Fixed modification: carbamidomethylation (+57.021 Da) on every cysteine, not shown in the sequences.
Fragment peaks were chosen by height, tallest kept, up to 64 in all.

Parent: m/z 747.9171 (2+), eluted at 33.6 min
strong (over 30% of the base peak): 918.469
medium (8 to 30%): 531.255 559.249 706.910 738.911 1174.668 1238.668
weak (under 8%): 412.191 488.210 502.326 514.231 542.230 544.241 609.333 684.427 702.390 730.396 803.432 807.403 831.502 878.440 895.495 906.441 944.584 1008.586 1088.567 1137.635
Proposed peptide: QKTELFM(+15.99)VLIEK
How sure: 0.90
Molecular formula: C68H115N15O20S | Monoisotopic mass: 1493.8164 Da | Intensity explained: 23% | Bond coverage: 5 of 11 | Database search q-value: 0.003 | Observed mass: 1493.820 Da | Order not shown by the fragments: Q1-K2, F6-V8, L9-K12
What each peak is: 502.326 (y4), 738.911 (precursor-H2O++), 831.502 (y7-CH4SO), 895.495 (y7), 944.584 (y8-CH4SO), 1008.586 (y8), 1088.567 (b9-H2O), 1137.635 (y9), 1238.668 (y10)

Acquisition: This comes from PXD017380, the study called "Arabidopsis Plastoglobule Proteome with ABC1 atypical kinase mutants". Taxon: Arabidopsis thaliana. Experimental condition: strain: Col-0; time: 2.5 weeks growth; medium: soil, 16 hour photoperiod. Proteins were proteolysed with trypsin. The data come from Q Exactive.